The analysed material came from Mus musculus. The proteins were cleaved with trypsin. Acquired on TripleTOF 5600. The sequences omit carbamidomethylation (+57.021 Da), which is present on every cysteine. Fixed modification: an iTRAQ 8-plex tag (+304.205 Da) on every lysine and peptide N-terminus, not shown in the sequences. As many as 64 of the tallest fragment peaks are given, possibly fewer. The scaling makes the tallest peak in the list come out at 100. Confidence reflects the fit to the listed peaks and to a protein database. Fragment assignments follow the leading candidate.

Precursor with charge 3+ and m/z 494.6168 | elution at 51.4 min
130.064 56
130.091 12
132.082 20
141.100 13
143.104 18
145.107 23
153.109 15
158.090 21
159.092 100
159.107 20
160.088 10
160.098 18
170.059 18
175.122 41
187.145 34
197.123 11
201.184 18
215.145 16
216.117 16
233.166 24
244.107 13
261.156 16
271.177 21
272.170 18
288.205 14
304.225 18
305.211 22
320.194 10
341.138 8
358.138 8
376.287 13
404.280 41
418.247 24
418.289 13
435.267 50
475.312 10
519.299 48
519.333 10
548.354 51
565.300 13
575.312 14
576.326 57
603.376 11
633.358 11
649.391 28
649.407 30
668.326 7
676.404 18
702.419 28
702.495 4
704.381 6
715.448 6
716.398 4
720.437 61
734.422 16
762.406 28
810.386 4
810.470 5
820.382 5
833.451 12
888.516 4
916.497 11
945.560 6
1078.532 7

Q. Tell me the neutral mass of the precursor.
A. Multiplying (m/z − 1.00728) by 3 gives a neutral mass of 1480.829 Da.

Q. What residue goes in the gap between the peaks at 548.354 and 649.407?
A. The gap amounts to 101.053; the matching residue is threonine (T) at residue mass 101.048.

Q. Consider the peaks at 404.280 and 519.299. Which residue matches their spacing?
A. Subtraction gives 115.019, which matches the residue mass of aspartate (D) (115.027).

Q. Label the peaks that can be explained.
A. 175.122 y1; 288.205 y2; 435.267 y3; 548.354 y4; 649.407 y5; 720.437 y6; 404.280 b1; 519.299 b2; 576.326 b3; 762.406 b4; 833.451 b5; 158.090 y1-NH3; 271.177 y2-NH3; 418.247 y3-NH3; 702.419 y6-H2O; 888.516 y7-H2O; 916.497 b6-H2O; 376.287 a1; 244.107 internal GW; 159.092 imm(W); 305.211 cleaved tag

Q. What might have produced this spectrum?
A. VDGWATLFLR - firm

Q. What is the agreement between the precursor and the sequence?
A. By calculation the m/z is 494.6188, which means an error of -4.0 ppm.

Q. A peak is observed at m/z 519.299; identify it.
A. Identity of m/z 519.299: b2 - the first 2 residues (VD), charge 1+.